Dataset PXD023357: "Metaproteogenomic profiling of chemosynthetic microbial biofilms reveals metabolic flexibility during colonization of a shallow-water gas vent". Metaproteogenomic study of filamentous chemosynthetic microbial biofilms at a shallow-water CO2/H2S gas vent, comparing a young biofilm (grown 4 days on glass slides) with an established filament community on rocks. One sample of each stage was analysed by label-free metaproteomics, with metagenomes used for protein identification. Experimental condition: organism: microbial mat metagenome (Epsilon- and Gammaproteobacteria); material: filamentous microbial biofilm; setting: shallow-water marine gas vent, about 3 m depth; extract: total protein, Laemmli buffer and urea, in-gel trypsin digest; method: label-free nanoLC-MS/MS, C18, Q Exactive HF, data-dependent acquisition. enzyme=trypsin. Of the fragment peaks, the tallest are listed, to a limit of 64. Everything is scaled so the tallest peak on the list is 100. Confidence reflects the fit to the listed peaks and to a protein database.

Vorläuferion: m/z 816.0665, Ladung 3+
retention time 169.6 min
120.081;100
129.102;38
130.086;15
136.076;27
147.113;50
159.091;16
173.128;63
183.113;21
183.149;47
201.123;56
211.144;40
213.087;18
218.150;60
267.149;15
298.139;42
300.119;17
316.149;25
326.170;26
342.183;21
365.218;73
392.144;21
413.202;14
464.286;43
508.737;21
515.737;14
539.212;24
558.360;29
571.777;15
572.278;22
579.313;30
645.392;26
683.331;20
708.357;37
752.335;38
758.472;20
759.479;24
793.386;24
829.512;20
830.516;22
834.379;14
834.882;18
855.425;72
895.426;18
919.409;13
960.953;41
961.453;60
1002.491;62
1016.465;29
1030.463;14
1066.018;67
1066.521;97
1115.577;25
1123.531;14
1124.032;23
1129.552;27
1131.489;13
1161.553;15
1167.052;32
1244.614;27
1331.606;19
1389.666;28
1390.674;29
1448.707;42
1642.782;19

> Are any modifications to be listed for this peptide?
No.

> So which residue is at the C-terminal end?
Lysine, i.e. K.

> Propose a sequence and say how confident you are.
1. ISDPIMFGHGFEIFFEDVFAK - confident, 99%

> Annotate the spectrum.
imm. F 120.081, y(18)^2 13C 1066.521, y(3) 365.218, y(7) 855.425, y(18)^2 1066.018, a(2) 173.128, y(8) 1002.491, y(16)^2 13C 961.453, y(2) 218.150, b(2) 201.123, y(1) 147.113, internal PI-28 183.149, y(4) 464.286, b(3)-18 298.139, y(12) 1448.707, y(16)^2 960.953, internal PI 211.144, y(1)-18 129.102, y(6) 708.357, y(20)^2 1167.052, y(5) 579.313, y(10) 1244.614, internal DPI 326.170, b(3) 316.149, y(9) 1115.577, y(13)^2 793.386, internal FFED 539.212, y(19)^2 13C 1124.032, internal PIM 342.183, y(3)^2 183.113, internal FED 392.144, internal PIMFGH 683.331, b(12) 1331.606, y(14) 1642.782, y(15)^2 895.426, internal DP 213.087, internal SDP 300.119, y(1)-17 130.086, b(4) 413.202, y(19)^2 1123.531

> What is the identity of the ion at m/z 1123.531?
That's y(19)^2 at m/z 1123.531, in other words the last 19 residues (DPIMFGHGFEIFFEDVFAK), charge 2+.